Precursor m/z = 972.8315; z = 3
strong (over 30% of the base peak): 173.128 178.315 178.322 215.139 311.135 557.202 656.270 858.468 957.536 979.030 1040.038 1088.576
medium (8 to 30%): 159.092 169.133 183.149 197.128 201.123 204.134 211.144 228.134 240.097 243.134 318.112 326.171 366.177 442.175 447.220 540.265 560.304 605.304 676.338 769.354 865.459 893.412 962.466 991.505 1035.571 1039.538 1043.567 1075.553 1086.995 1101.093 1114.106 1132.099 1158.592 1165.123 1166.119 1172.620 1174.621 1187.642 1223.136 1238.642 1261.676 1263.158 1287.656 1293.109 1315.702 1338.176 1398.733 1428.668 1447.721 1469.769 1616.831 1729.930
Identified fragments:
215.139,a2
243.134,b2
326.171,b3-H2O
865.459,y15++
979.030,y18++
1035.571,y19++
1101.093,y20++
1165.123,y21++
1261.676,y11
1398.733,y12
1447.721,b13
1469.769,y13
1616.831,y14
1729.930,y15
Match: ELTEDQMLGAVLFAHDEFQVVINAVK
Confidence: 0.90
PTMs: none; Elemental formula: C131H206N32O41S; Monoisotopic mass: 2915.4739 Da; Error: -0.4 ppm; Residues the ladder does not order: E1-L2, T3-D5, G9-V11, D16-K26

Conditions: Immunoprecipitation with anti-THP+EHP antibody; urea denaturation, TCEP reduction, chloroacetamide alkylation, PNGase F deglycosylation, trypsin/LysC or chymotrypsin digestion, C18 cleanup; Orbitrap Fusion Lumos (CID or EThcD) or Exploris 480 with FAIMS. Experimental condition: organism: Homo sapiens; method: Orbitrap Fusion Lumos, trypsin digest, EThcD. The peptides result from digestion with trypsin. These are HCD spectra.